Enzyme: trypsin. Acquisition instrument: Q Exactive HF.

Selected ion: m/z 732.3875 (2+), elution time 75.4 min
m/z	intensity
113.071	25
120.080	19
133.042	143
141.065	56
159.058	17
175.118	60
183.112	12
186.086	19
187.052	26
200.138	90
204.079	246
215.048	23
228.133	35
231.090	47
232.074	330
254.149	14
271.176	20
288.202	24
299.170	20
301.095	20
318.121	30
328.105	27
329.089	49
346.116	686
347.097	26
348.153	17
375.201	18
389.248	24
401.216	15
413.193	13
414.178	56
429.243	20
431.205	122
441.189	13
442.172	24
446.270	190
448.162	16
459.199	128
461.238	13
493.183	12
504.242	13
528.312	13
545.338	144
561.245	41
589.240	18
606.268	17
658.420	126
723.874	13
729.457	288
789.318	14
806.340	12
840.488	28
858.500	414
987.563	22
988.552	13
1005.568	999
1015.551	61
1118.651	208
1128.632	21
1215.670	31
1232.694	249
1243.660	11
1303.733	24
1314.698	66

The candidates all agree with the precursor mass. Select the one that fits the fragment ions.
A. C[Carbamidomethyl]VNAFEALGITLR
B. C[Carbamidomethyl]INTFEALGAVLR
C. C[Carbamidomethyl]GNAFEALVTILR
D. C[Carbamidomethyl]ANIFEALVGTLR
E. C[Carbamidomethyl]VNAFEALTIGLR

Choice D, C[Carbamidomethyl]ANIFEALVGTLR.

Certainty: almost certain
Fragment matches: 120.080 [Imm-F], 133.042 [a1], 175.118 [y1], 186.086 [int(AN)], 200.138 [int(NI-CO)], 204.079 [a2], 228.133 [int(NI)], 232.074 [b2], 271.176 [y2-NH3], 288.202 [y2], 299.170 [int(ANI)], 318.121 [a3], 328.105 [b3-H2O], 329.089 [b3-NH3], 346.116 [b3], 348.153 [int(FEA)], 375.201 [int(NIF)], 389.248 [y3], 429.243 [y4-NH3], 431.205 [a4], 441.189 [b4-H2O], 442.172 [b4-NH3], 446.270 [y4], 459.199 [b4], 461.238 [int(IFEA)], 504.242 [int(NIFE)], 528.312 [y5-NH3], 545.338 [y5], 589.240 [b5-NH3], 606.268 [b5], 658.420 [y6], 723.874 [prec-NH3 2+], 729.457 [y7], 789.318 [b7-NH3], 806.340 [b7], 840.488 [y8-H2O], 858.500 [y8], 987.563 [y9-H2O], 1005.568 [y9], 1118.651 [y10], 1215.670 [y11-NH3], 1232.694 [y11], 1303.733 [y12]